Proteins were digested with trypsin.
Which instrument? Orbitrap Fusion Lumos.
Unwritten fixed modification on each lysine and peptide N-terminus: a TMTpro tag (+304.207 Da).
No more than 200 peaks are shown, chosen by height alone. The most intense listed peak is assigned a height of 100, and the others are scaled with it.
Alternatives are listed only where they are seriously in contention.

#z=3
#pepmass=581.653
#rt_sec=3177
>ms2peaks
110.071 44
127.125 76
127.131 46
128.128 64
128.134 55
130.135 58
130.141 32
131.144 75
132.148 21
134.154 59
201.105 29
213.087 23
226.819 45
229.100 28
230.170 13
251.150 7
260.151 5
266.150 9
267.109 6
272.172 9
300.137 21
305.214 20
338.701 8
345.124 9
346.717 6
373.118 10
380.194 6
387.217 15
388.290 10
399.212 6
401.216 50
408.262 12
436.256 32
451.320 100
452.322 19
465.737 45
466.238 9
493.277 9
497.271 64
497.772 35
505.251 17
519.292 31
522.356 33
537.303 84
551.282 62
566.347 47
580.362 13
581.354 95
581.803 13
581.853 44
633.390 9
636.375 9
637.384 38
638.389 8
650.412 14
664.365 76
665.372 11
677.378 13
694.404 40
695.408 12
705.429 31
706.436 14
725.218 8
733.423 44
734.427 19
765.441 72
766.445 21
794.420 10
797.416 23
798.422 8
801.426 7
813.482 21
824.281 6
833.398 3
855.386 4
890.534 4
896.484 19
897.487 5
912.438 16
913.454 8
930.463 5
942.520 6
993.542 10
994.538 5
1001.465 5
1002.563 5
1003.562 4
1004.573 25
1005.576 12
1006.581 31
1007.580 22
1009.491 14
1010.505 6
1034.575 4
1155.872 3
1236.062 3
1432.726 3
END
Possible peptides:
1) MN[Deamidated]LHEYQAK (medium)
2) MN[Deamidated]IHEYQAK (very low)
Fragment ions for the first candidate:
110.071,imm. H
127.125,reporter
127.131,reporter
128.128,reporter
128.134,reporter
130.135,reporter
130.141,reporter
131.144,reporter
132.148,reporter
134.154,reporter
305.214,whole tag
380.194,int LHE
401.216,b4++
408.262,a1
436.256,b1
451.320,y1
452.322,y1 13C
465.737,b5++
466.238,b5++ 13C
522.356,y2
551.282,b2
633.390,y3-NH3
636.375,a3
650.412,y3
664.365,b3
665.372,b3 13C
801.426,b4
813.482,y4
930.463,b5
942.520,y5